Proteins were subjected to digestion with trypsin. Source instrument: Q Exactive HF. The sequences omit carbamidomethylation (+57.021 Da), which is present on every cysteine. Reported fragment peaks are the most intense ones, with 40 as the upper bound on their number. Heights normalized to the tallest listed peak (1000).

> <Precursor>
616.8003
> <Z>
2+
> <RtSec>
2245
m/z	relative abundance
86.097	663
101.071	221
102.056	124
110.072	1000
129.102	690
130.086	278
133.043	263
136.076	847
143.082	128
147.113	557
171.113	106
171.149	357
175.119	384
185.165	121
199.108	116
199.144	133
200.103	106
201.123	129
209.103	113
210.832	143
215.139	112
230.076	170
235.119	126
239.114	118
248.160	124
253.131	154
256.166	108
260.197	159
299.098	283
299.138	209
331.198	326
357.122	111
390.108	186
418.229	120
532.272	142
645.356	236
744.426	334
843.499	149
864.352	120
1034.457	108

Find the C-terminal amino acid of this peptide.
Lysine, written K.

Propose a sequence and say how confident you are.
DNCVVLNSPSK (firm, 99%)

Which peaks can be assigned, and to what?
86.097 = L/I immonium; 129.102 = y(1)-H2O+; 130.086 = y(1)-NH3+; 133.043 = C(cam) immonium; 147.113 = y(1)+; 230.076 = b(2)+; 331.198 = y(3)+; 390.108 = b(3)+; 418.229 = y(4)+; 532.272 = y(5)+; 645.356 = y(6)+; 744.426 = y(7)+; 843.499 = y(8)+

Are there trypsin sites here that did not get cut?
Zero.